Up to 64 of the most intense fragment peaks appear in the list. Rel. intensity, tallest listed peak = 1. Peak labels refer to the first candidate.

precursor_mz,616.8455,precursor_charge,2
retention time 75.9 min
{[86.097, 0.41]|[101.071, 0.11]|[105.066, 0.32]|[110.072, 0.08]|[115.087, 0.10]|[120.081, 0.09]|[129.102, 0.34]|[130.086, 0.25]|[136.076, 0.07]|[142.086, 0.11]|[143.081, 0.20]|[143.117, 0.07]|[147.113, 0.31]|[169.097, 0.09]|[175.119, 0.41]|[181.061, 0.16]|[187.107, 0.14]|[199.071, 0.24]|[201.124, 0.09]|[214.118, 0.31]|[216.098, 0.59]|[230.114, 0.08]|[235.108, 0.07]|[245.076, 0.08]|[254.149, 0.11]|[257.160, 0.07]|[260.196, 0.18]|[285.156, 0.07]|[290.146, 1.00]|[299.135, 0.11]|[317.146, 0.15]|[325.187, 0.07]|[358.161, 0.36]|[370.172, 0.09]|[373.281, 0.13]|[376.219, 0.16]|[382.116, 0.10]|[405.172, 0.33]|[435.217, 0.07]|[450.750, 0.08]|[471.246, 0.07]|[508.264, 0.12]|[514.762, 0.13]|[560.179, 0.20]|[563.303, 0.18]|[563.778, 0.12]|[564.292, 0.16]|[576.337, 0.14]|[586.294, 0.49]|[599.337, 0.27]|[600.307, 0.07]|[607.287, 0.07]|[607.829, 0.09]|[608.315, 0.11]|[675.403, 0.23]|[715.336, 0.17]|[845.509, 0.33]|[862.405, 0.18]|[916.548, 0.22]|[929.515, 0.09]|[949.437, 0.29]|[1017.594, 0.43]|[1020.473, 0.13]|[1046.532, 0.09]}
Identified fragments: 147.11 [y1], 376.22 [y3], 576.34 [y5], 675.40 [y6], 845.51 [y8], 916.55 [y9], 1017.59 [y10], 216.10 [b2], 317.15 [b3], 129.10 [y1-H2O], 130.09 [y1-NH3], 257.16 [y2-H2O], 199.07 [b2-NH3], 299.14 [b3-H2O], 370.17 [b4-H2O], 230.11 [int(TAG)], 86.10 [L/I immonium], 101.07 [Q immonium]
Interpretation: SQTAGIVTVTQK
Chance of being right: 0.99
Chemical formula: C52H93N15O19
Calculated monoisotopic mass: 1231.6772 Da
Mass error: -0.6 ppm
Matched intensity: 35%
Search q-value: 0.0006
Neutral mass: 1231.676 Da
Stretches of unproven order: S1-Q2, G5-I6, T8-V9, T10-Q11

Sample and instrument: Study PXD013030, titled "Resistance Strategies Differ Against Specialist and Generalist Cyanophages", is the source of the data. Enzyme: trypsin. Instrument: Q Exactive, HCD.